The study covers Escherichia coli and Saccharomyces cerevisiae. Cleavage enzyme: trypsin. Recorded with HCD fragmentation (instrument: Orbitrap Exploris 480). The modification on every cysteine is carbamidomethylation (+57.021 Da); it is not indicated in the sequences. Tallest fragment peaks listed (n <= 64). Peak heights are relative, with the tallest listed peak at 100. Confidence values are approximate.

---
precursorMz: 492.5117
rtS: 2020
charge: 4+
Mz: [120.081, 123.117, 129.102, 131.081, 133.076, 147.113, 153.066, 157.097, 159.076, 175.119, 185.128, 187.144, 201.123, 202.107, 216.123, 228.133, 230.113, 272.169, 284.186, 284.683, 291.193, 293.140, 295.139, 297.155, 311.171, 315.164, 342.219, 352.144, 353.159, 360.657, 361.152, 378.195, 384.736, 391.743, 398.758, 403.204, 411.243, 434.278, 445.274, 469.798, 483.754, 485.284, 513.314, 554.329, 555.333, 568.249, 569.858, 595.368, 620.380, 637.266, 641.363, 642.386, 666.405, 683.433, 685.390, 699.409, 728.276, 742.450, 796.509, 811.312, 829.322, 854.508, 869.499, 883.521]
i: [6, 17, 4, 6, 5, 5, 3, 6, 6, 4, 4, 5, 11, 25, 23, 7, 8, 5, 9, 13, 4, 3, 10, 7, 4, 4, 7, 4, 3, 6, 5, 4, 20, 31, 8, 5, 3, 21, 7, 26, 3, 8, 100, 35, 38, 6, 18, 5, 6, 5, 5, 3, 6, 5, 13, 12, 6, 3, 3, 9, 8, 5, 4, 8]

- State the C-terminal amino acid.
  Arginine, written R.

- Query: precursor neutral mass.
  M = (m/z − 1.00728) × 4 = 1966.018 Da.

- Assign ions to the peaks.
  {"y_1 +R": 175.119, "y_2 +P": 272.169, "y_6": 683.433, "y_6 2+": 342.219, "y_7 +L": 796.509, "y_7 2+": 398.758, "y_8 2+ +A": 434.278, "y_9 2+ +A": 469.798, "y_10 2+ +S": 513.314, "y_11 2+ +L": 569.858, "y_12 2+ +T": 620.380, "b_3 +NTH": 353.159, "b_6 +GTG": 568.249, "b_7 +C": 728.276, "b_8 +T": 829.322, "y_3-NH3": 411.243, "y_5-NH3": 595.368, "y_6-NH3": 666.405, "b_8-H2O": 811.312, "internal-SAA": 230.113}

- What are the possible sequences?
  NTHGTGCTLSAALAALRPR (99%)

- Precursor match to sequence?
  The computed m/z is 492.5114; the error is therefore +0.5 ppm.

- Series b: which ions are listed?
  b3, b6, b7 and b8.

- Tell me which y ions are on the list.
  y1, y2, y6, y7, y8, y9, y10, y11 and y12.

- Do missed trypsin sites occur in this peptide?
  Missed sites: 0.